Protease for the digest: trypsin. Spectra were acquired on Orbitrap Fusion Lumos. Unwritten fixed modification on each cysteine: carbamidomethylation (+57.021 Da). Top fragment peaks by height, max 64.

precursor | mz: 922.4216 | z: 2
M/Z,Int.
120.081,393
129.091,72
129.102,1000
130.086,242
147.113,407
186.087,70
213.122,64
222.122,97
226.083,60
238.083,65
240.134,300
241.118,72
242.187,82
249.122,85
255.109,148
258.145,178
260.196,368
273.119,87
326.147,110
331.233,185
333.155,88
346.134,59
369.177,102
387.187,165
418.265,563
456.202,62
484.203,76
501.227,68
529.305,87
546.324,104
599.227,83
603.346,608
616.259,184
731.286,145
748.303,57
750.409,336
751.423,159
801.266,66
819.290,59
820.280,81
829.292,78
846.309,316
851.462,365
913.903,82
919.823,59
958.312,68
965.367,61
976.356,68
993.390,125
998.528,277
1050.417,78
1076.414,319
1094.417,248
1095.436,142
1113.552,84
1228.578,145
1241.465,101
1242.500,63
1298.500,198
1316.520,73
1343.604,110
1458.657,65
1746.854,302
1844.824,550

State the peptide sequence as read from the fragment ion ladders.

The precursor is at m/z 922.4216, its charge is 2+, and its neutral mass is 1842.829 Da.

y series, read from the C-terminus, beginning at water plus a proton (19.018):
y1 147.113: +128.095 = K
y2 260.196: +113.083 = L/I
y3 331.233: +71.037 = A
y4 418.265: +87.032 = S
y5 546.324: +128.059 = Q
y6 603.346: +57.022 = G
y7 750.409: +147.063 = F
y8 851.462: +101.053 = T
y9 998.528: +147.066 = F
y10 1113.552: +115.024 = D
y11 1228.578: +115.026 = D
y12 1343.604: +115.026 = D
From the final y ion to the whole peptide (MH+): 500.23 = a stretch of undetermined residues

b series, read from the N-terminus, starting from a proton (1.007):
b2 258.145: +257.138 = a gap that could be E + K, or R + T
b3 387.187: +129.042 = E
b4 501.227: +114.040 = N
b5 616.259: +115.032 = D
b6 731.286: +115.027 = D
b7 846.309: +115.023 = D
b8 993.390: +147.081 = F

Partial sequence: <257.138>ENDDDFTFGQSALK. L = Leu or Ile.

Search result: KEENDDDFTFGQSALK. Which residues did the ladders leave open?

The gap of 257.138 is KE, calculated 257.138.
Whole peptide: calculated 1842.827 Da, measured 1842.829.

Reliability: firm
Assignments: {"129.10": "y_1-H2O", "603.35": "y_6", "418.27": "y_4", "147.11": "y_1", "120.08": "imm. F", "260.20": "y_2", "851.46": "y_8", "750.41": "y_7", "1076.41": "b_9-H2O", "846.31": "b_7", "240.13": "b_2-H2O", "998.53": "y_9", "1094.42": "b_9", "130.09": "y_1-NH3", "1298.50": "b_11", "331.23": "y_3", "616.26": "b_5", "258.15": "b_2", "387.19": "b_3", "255.11": "int(GQS-H2O)", "731.29": "b_6", "1228.58": "y_11", "993.39": "b_8", "1343.60": "y_12", "546.32": "y_5", "369.18": "b_3-H2O", "333.16": "int(FGQ)", "529.31": "y_5-NH3", "273.12": "int(GQS)", "249.12": "int(FT)", "1113.55": "y_10", "599.23": "b_5-NH3", "242.19": "y_2-H2O", "913.90": "prec-NH3²⁺", "829.29": "b_7-NH3", "484.20": "b_4-NH3", "241.12": "b_2-NH3", "186.09": "int(GQ)", "501.23": "b_4", "976.36": "b_8-NH3", "748.30": "b_13-H2O²⁺"}